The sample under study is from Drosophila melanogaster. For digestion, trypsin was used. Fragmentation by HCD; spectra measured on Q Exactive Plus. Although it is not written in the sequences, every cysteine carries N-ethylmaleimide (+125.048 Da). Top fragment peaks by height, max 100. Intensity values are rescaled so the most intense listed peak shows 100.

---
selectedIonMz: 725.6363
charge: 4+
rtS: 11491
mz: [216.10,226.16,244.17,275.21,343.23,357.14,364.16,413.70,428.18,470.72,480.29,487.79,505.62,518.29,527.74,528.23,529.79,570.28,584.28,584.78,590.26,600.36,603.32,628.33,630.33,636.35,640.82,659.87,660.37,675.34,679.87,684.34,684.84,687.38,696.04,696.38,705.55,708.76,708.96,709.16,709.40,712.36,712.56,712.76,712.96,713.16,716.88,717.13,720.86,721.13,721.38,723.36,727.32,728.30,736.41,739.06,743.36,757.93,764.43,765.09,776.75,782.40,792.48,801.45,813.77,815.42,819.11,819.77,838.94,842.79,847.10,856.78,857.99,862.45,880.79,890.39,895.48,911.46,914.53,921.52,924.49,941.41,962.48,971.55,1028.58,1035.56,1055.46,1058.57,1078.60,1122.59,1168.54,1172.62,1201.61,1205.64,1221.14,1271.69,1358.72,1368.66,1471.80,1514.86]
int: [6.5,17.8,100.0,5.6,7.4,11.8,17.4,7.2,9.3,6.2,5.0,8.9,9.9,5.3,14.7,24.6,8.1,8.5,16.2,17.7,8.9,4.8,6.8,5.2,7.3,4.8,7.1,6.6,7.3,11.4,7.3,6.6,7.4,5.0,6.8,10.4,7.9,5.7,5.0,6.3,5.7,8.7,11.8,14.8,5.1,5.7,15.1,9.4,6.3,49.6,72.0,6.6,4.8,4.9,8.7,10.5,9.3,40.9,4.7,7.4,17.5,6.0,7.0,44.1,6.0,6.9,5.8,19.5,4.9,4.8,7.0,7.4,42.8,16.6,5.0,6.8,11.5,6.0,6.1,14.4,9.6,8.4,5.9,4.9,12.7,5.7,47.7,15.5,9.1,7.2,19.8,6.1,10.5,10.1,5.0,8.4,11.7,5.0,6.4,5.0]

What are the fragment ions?
- b2, 216.10
- y2-H2O, 226.16
- y2, 244.17
- y3, 343.23
- b4-NH3, 357.14
- b7-H2O 2+, 364.16
- b8-H2O 2+, 413.70
- b5-NH3, 428.18
- b9-H2O 2+, 470.72
- y4, 480.29
- y13 3+, 505.62
- b10-H2O 2+, 527.74
- b10-NH3 2+, 528.23
- y9 2+, 529.79
- b11-H2O 2+, 584.28
- b11-NH3 2+, 584.78
- b6-H2O, 590.26
- y10 2+, 603.32
- b12-H2O 2+, 640.82
- y11 2+, 659.87
- y11 2+ iso1, 660.37
- b13-H2O 2+, 684.34
- b13-NH3 2+, 684.84
- y12 2+, 709.40
- p-H2O 4+, 721.13
- p-NH3 4+, 721.38
- b7-H2O, 727.32
- b7-NH3, 728.30
- y13 2+, 757.93
- b15-H2O 2+, 782.40
- y7, 792.48
- y14 2+, 801.45
- y21 3+, 819.11
- b16-H2O 2+, 838.94
- y22 3+, 842.79
- y15 2+, 857.99
- y24 3+, 895.48
- y16 2+, 914.53
- y8, 921.52
- y25 3+, 924.49
- b9-NH3, 941.41
- y17 2+, 971.55
- y18 2+, 1028.58
- b10-NH3, 1055.46
- y9, 1058.57
- b11-NH3, 1168.54
- b22-H2O 2+, 1201.61
- y10, 1205.64
- b13-NH3, 1368.66
- y13, 1514.86

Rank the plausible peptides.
{"QSSAAYHVNNLLSPVLFHEALQHVPK": "99%"}

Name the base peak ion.
The peak at m/z 244.17 comes from y2, that is, the last 2 residues (PK), charge 1+.

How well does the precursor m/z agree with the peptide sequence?
The error is +0.7 ppm relative to the theoretical m/z of 725.6358.